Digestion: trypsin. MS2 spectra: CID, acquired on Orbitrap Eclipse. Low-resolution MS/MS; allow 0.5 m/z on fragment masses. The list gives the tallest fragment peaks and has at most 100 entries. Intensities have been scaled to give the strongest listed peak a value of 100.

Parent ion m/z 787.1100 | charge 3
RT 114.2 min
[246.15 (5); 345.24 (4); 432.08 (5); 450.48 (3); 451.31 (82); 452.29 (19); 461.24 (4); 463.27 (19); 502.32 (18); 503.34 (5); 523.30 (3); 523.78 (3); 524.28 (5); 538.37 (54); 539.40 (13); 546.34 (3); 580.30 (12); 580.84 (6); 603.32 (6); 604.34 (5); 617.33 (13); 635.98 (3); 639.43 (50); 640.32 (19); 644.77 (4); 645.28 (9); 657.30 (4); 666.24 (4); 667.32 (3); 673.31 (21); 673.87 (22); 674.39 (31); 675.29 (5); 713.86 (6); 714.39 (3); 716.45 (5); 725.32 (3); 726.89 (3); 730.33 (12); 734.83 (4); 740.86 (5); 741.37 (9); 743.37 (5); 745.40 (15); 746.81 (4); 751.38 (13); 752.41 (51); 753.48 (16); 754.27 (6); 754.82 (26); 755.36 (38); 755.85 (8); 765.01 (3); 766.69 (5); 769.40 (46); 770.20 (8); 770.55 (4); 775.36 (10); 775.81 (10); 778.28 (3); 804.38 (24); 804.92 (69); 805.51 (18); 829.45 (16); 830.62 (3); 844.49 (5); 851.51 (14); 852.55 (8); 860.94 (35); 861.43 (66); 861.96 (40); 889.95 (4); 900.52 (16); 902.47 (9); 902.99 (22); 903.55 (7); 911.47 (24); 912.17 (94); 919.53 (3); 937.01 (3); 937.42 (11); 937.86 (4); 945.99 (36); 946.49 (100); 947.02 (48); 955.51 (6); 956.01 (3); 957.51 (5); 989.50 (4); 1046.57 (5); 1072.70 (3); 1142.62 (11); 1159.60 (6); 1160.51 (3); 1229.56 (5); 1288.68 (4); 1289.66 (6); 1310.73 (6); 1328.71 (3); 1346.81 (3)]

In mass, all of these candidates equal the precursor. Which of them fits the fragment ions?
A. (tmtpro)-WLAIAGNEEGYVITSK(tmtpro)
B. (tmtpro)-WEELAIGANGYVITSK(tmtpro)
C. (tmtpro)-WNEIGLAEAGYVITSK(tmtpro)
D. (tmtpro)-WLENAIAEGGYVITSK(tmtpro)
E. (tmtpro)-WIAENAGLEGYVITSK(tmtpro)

Choose E, (tmtpro)-WIAENAGLEGYVITSK(tmtpro).

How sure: 0.99
Peak annotations:
y1: 451.31
y2: 538.37
y3: 639.43
y4: 752.41
y5: 851.51
b6: 989.50
b7: 1046.57
b8: 1159.60
b8^2+: 580.30
b9: 1288.68
b9^2+: 645.28
b10^2+: 673.31
b11^2+: 755.36
b12^2+: 804.92
b13^2+: 861.43
b14^2+: 911.47
b5-18: 900.52
b14-18^2+: 902.47
b15-18^2+: 945.99
a1: 463.27
y1 isotope: 452.29
y2 isotope: 539.40
y3 isotope: 640.32
y4 isotope: 753.48
y5 isotope: 852.55
b8 isotope: 1160.51